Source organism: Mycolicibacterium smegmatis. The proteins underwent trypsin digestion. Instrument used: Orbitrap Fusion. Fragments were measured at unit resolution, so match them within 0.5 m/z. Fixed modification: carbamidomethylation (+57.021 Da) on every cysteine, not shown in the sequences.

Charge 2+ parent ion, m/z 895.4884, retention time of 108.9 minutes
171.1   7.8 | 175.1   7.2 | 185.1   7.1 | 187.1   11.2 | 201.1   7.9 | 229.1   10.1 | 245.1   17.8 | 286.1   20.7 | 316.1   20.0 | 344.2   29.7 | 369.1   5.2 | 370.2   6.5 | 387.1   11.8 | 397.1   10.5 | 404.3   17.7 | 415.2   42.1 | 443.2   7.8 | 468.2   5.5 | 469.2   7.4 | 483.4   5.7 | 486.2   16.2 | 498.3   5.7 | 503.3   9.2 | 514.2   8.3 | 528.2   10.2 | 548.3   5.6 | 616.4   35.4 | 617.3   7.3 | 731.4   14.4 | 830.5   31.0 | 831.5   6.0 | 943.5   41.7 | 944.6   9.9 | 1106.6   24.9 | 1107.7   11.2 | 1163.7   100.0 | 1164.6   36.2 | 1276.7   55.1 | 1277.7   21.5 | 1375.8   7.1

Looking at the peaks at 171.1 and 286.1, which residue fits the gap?
gap=115.0; residue=aspartate (D); residue mass=115.0

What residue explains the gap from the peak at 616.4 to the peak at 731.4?
Measured gap 115.0 versus residue mass 115.0: a match to aspartate (D).

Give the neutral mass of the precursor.
Computed: 1788.962 Da. Method: (m/z − 1.00728) × 2.

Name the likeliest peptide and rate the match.
VADEVLGYIVDIVGATR
Est. probability: 99%

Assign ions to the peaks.
| m/z | ion |
|---|---|
| 175.1 | y1 +R |
| 404.3 | y4 +GAT |
| 503.3 | y5 +V |
| 616.4 | y6 +I |
| 731.4 | y7 +D |
| 830.5 | y8 +V |
| 943.5 | y9 +I |
| 1106.6 | y10 +Y |
| 1163.7 | y11 +G |
| 1276.7 | y12 +L |
| 1375.8 | y13 +V |
| 171.1 | b2 +VA |
| 286.1 | b3 +D |
| 415.2 | b4 +E |
| 514.2 | b5 +V |
| 397.1 | b4-H2O |
| 486.2 | a5 |
| 387.1 | a4 or y4-NH3 |
| 617.3 | y6 13C |
| 831.5 | y8 13C |
| 944.6 | y9 13C |
| 1107.7 | y10 13C |
| 1164.6 | y11 13C |
| 1277.7 | y12 13C |